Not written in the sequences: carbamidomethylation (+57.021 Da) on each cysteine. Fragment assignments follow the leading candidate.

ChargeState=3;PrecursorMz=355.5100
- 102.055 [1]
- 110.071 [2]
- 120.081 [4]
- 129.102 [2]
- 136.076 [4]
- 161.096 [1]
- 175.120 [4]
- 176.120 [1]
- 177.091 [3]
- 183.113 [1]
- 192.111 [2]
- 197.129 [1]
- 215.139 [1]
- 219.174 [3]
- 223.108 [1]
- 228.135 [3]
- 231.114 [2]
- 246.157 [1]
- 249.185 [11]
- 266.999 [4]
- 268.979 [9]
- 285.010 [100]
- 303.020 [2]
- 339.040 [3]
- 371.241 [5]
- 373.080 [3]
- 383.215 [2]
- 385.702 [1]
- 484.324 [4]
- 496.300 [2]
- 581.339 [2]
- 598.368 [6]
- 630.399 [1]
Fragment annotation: 102.055 a1; 110.071 immonium H; 120.081 immonium F; 136.076 immonium Y; 175.120 y1; 192.111 y3++; 246.157 y2; 383.215 y3; 385.702 y6-H2O++; 496.300 y4
Proposed sequence: EFEYLHAR (confidence 90%)
Mods: none
Molecular formula: C49H69N13O14
Calculated mass: 1063.5087 Da
Explained intensity: 12%
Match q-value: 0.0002
Organism: Vibrio cholerae
Residues the ladder does not order: E1-Y4

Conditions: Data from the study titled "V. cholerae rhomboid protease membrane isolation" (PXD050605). Source organism: Vibrio cholerae O1 biovar El Tor str. N16961. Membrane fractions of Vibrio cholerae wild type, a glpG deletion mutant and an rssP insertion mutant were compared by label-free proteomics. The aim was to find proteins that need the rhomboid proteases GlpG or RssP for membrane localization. Sample conditions: strain: N16961; material: membrane fraction; fraction: gel band 10. Digest: trypsin. Mass spectrometer used: Orbitrap Fusion Lumos.